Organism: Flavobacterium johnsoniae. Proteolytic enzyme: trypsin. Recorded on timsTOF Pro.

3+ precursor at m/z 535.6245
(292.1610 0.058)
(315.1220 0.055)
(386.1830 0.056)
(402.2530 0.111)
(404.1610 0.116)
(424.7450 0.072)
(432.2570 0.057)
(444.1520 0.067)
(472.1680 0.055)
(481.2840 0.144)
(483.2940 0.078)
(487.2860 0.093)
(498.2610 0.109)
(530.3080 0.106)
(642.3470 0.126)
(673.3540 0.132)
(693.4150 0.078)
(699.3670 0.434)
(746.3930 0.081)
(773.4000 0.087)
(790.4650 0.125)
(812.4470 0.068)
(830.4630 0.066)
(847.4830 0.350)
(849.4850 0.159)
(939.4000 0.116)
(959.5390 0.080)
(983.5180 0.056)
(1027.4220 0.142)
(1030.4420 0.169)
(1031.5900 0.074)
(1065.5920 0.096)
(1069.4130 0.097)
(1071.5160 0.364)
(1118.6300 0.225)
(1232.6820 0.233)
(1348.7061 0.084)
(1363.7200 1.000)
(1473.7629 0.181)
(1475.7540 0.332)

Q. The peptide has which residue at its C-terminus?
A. R, that is, arginine.

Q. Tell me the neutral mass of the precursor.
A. 1603.852 Da, from (m/z − 1.00728) × 3.

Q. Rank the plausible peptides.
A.
  IQMNSAIGPYKGGIR - 0.99

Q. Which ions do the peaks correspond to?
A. 402.2530 y4, 404.1610 internal-MNSA, 673.3540 y13-H2O^2+, 693.4150 y6, 746.3930 y14^2+, 790.4650 y7, 830.4630 y8-NH3, 847.4830 y8, 1031.5900 y10, 1118.6300 y11, 1232.6820 y12, 1363.7200 y13, 1473.7629 y14-H2O